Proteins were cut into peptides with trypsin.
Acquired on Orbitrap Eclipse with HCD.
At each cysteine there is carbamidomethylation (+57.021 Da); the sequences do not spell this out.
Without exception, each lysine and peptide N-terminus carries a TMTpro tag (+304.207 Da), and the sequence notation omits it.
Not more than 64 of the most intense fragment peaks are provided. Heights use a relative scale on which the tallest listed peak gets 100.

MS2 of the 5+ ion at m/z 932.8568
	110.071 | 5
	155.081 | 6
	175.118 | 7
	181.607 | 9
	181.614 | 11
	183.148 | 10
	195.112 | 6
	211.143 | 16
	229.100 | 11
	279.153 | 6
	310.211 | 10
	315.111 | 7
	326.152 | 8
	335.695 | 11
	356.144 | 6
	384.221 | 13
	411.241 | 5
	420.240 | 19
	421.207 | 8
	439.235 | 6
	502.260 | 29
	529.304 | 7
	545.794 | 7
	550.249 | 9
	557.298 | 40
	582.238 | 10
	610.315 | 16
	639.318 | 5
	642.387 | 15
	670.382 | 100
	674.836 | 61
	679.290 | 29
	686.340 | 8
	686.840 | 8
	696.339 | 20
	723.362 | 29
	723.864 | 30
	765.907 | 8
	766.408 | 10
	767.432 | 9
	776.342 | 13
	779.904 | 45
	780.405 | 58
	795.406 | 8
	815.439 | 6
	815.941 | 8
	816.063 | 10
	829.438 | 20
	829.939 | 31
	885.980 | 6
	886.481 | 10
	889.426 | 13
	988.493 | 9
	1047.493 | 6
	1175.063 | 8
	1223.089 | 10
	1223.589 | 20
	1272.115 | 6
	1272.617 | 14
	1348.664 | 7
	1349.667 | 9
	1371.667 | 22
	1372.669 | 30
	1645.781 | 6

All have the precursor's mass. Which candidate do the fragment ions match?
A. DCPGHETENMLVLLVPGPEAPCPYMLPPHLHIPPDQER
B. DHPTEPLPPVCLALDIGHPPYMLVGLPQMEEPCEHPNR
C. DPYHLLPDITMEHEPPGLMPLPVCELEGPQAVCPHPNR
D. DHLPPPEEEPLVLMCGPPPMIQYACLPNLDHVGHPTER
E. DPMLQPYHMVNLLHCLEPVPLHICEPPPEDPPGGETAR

D, which is DHLPPPEEEPLVLMCGPPPMIQYACLPNLDHVGHPTER. Matches (b and y ions) = 2 for A, 4 for B, 2 for C, 24 for D and 3 for E.

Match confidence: near certain
Fragment ions: imm. H 110.071, GP internal 155.081, y_1 175.118, LP-CO internal 183.148, PP internal 195.112, LP internal 211.143, PM internal 229.100, b_2^2 279.153, PLV internal 310.211, CGP internal 315.111, PPM internal 326.152, b_3^2 335.695, PEE internal 356.144, b_4^2 384.221, b_1 420.240, PPPE internal 421.207, PPMI internal 439.235, y_4 502.260, a_2 529.304, b_7^2 545.794, PPPEE internal 550.249, b_2 557.298, PPEEE internal 582.238, b_8^2 610.315, y_5 639.318, a_3 642.387, b_3 670.382, b_9^2 674.836, PPPEEE internal 679.290, y_12^2 686.340, y_12^2 13C 686.840, y_6 696.339, b_10^2 723.362, b_10^2 13C 723.864, b_4 767.432, b_11^2 779.904, b_11^2 13C 780.405, y_7 795.406, b_12^2 829.438, b_12^2 13C 829.939, b_13^2 885.980, b_13^2 13C 886.481, y_9 1047.493, y_21^2 1223.089, y_21^2 13C 1223.589, b_9 1348.664, b_9 13C 1349.667, y_12 1371.667, y_12 13C 1372.669